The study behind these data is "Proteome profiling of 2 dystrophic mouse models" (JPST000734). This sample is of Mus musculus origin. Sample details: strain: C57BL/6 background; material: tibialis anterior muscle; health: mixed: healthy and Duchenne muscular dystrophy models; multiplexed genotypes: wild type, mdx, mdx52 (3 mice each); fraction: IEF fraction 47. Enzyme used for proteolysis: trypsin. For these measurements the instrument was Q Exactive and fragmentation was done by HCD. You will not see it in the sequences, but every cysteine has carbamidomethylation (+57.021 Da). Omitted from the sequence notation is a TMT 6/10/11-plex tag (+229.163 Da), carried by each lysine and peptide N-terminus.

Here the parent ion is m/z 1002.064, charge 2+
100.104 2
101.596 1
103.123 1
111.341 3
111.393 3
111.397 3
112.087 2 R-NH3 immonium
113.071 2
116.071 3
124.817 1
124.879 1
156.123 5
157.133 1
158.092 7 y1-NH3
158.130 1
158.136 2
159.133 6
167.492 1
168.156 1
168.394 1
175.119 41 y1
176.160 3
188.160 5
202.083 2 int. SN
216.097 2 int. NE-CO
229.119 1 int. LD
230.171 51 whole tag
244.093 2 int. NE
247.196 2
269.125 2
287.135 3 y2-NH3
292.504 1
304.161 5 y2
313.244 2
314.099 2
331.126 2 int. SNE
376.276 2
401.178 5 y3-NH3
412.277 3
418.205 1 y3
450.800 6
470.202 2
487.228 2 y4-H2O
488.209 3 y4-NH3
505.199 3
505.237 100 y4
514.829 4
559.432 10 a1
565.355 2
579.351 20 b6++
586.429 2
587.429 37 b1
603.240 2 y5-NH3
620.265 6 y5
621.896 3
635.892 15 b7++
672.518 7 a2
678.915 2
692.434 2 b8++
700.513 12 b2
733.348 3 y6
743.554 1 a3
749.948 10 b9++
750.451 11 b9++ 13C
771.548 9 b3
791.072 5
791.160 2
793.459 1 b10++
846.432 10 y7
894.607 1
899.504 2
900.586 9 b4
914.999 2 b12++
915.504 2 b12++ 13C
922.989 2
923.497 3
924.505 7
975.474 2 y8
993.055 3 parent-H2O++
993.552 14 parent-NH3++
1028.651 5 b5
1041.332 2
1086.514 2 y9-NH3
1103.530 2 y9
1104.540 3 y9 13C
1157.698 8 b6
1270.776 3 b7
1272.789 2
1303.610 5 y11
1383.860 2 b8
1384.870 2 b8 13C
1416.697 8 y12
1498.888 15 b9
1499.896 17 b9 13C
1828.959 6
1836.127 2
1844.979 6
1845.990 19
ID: KLAEQELLDSNER (confidence 0.99)
Modified residues: only the fixed ones | Monoisotopic mass: 2002.1101 Da | Matched intensity: 77% | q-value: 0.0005